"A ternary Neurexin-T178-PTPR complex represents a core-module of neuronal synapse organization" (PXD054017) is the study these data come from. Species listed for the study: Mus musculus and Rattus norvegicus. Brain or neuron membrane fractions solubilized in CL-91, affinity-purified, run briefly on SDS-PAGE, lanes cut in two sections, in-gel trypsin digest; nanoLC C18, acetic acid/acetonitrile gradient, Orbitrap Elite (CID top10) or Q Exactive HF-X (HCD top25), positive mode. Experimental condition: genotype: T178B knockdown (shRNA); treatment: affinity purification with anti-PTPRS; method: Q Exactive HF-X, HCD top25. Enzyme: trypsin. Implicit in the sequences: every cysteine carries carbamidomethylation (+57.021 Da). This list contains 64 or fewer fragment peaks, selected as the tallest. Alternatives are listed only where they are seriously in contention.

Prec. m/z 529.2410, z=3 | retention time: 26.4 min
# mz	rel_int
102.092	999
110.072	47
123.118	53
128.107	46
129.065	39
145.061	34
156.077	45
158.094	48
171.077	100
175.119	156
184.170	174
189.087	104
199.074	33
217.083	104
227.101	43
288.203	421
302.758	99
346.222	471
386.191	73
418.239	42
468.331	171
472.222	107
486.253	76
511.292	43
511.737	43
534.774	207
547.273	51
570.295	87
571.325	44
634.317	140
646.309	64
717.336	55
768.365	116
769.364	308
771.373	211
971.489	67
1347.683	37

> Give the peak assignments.
y7 (771.373); y10 2+ (534.774); y1 (175.119); y6 (634.317); a2 (189.087); b2 (217.083); y11 2+ (570.295); y9 2+ (486.253); y7 2+ (386.191); y9 (971.489); y5 (547.273); y1-NH3 (158.094); imm(H) (110.072); y4 (418.239); b2-H2O (199.074)

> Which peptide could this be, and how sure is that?
* TDDDAPSLHSETAAR: confident

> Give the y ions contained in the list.
y1, y4, y5, y6, y7, y9, y10 and y11.

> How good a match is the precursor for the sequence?
Calculated m/z 529.2411 implies an error of -0.3 ppm.